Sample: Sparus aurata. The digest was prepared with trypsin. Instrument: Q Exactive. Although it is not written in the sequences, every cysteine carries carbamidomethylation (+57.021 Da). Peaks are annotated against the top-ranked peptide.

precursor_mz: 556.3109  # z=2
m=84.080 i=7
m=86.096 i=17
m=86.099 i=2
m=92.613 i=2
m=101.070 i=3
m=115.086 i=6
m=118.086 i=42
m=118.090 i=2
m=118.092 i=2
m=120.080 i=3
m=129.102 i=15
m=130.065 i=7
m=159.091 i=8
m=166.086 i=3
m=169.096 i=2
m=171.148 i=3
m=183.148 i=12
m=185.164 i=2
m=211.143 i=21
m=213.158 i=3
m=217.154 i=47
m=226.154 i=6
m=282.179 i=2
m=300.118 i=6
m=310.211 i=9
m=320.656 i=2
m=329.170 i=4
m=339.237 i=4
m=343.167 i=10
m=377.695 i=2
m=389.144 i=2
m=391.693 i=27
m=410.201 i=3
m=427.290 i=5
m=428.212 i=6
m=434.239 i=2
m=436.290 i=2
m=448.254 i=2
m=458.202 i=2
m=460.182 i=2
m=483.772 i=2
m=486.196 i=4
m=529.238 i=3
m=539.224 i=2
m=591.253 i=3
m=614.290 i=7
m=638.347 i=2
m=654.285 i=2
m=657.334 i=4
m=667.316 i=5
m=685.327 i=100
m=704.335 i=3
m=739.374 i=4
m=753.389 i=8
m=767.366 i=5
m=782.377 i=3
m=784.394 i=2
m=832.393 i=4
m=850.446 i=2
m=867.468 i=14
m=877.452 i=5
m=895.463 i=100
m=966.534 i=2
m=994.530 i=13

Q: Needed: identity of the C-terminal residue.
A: That is valine (V).

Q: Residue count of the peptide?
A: 10 amino acid residues.

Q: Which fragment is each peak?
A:
| m/z | ion |
|---|---|
| 118.086 | y1 +V |
| 217.154 | y2 +V |
| 427.290 | y4 +PL |
| 226.154 | b2 +KP |
| 428.212 | b4 +SD |
| 614.290 | b5 +W |
| 685.327 | b6 +A |
| 343.167 | b6(2+) |
| 782.377 | b7 +P |
| 391.693 | b7(2+) |
| 895.463 | b8 +L |
| 994.530 | b9 +V |
| 410.201 | b4-H2O |
| 667.316 | b6-H2O |
| 877.452 | b8-H2O |
| 657.334 | a6 |
| 867.468 | a8 |
| 966.534 | a9 |
| 169.096 | internal AP |
| 183.148 | internal PL-CO |
| 185.164 | internal LV-CO |
| 211.143 | internal PL |
| 213.158 | internal LV |
| 282.179 | internal APL |
| 300.118 | internal PSD |
| 310.211 | internal PLV |
| 389.144 | internal SDW |
| 460.182 | internal SDWA |
| 486.196 | internal PSDW |
| 654.285 | internal PSDWAP |
| 84.080 | imm. K-NH3 |
| 86.096 | imm. L/I |
| 159.091 | imm. W |

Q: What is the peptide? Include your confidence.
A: {"KPSDWAPLVV": "firm, 99%"}

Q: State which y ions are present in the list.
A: y1, y2 and y4.

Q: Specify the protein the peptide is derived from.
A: Branched-chain-amino-acid aminotransferase (BCAT2, A0A671XCP9), residues 381 to 390.

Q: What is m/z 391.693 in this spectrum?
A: The peak at m/z 391.693 belongs to b7(2+), i.e. the first 7 residues (KPSDWAP), charge 2+.

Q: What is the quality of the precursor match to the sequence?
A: Calculated m/z 556.3109 implies an error of -0.1 ppm.